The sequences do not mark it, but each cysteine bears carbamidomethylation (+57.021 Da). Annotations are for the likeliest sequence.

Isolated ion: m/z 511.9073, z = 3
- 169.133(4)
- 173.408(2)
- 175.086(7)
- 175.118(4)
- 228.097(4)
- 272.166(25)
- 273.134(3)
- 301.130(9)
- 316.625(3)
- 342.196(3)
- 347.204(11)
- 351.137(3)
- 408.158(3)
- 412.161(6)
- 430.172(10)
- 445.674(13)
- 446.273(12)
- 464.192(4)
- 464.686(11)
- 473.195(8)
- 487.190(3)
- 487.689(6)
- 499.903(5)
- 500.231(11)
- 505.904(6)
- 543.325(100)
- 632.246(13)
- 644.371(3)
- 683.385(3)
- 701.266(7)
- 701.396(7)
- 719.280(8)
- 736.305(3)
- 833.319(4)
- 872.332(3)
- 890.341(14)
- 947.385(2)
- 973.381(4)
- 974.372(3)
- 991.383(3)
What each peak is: 175.118: y1 +R, 347.204: y3 +TA, 446.273: y4 +V, 543.325: y5 +P, 272.166: y5++, 644.371: y6 +T, 701.396: y7 +G, 301.130: b2 +HY, 430.172: b3 +E, 632.246: b4 +W[Oxidation], 316.625: b4++, 719.280: b5 +S, 833.319: b6 +N, 890.341: b7 +G, 445.674: b7++, 991.383: b8 +T, 683.385: y7-H2O, 342.196: y7-H2O++, 412.161: b3-H2O, 701.266: b5-H2O, 351.137: b5-H2O++, 408.158: b6-H2O++, 872.332: b7-H2O, 973.381: b8-H2O, 974.372: b8-NH3, 487.190: b8-H2O++, 487.689: b8-NH3++, 273.134: a2, 505.904: parent-H2O+++
Rank 1: HYEW[Oxidation]SNGTPVTAR
Certainty: 0.90
Other possibilities: none
Formula: C67H96N20O22; Monoisotopic mass: 1532.7008 Da; Error: -0.5 ppm; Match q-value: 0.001; Precursor neutral mass: 1532.700 Da; Order taken from the database: H1-Y2, T11-A12

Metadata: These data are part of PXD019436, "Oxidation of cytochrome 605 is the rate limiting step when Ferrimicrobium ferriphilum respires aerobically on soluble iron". Taxonomy: Ferrimicrobium acidiphilum DSM 19497. Sample conditions: strain: DSM 19497; material: cells. Digestion: trypsin. Peptides were fragmented with HCD and the spectra were recorded on Orbitrap Fusion.